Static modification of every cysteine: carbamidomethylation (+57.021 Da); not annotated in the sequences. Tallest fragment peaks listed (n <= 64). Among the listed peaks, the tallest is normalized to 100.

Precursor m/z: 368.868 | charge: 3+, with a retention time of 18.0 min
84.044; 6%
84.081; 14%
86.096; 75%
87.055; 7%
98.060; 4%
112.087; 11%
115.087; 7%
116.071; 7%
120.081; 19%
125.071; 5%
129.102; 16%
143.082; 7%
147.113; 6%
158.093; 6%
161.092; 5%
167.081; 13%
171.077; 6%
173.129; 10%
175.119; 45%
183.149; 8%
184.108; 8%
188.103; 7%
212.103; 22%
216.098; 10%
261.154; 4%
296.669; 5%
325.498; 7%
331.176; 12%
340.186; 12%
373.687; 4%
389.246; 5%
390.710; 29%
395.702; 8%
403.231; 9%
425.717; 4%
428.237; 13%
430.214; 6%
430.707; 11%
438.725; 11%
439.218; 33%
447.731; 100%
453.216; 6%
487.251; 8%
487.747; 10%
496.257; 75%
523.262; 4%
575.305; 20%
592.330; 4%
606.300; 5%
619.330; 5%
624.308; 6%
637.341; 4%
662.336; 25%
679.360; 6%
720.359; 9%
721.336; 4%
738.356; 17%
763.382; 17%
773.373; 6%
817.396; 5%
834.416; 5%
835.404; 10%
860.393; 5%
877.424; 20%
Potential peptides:
1) LPNTSFNRR: 0.99
Calculated monoisotopic mass: 1103.5836 Da; Explained intensity: 71%; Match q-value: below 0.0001; Protein match: Uncharacterized protein (TGME49_263320, A0A125YZ15); Residues: 265-273; Organism: Toxoplasma gondii; Precursor neutral mass: 1103.582 Da; Order not fixed by the main ion series: F6-R8
Identified fragments:
Imm-L/I	86.096
Imm-N	87.055
Imm-R-17	112.087
Imm-F	120.081
y1-17	158.093
y1	175.119
a2	183.149
internal PN-28	184.108
internal NT-28	188.103
internal PN	212.103
internal NT	216.098
y4^2	296.669
y8^3	331.176
y5^2	340.186
y6^2	390.710
y3-17	428.237
y7-18^2	438.725
y7-17^2	439.218
y7^2	447.731
y8-18^2	487.251
y8-17^2	487.747
y8^2	496.257
y4-17	575.305
y4	592.330
y5-17	662.336
y5	679.360
y6-17	763.382
y7-17	877.424

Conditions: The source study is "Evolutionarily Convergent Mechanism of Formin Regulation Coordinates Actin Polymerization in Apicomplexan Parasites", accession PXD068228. The sample was obtained from Toxoplasma gondii ME49. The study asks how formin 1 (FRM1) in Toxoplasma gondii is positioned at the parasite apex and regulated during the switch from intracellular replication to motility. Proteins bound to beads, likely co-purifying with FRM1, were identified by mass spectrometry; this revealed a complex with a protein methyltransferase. Conditions of this sample: strain: ME49; extract: in-gel tryptic digest. Proteins were digested with trypsin. Measurements were performed with Orbitrap Eclipse as the instrument.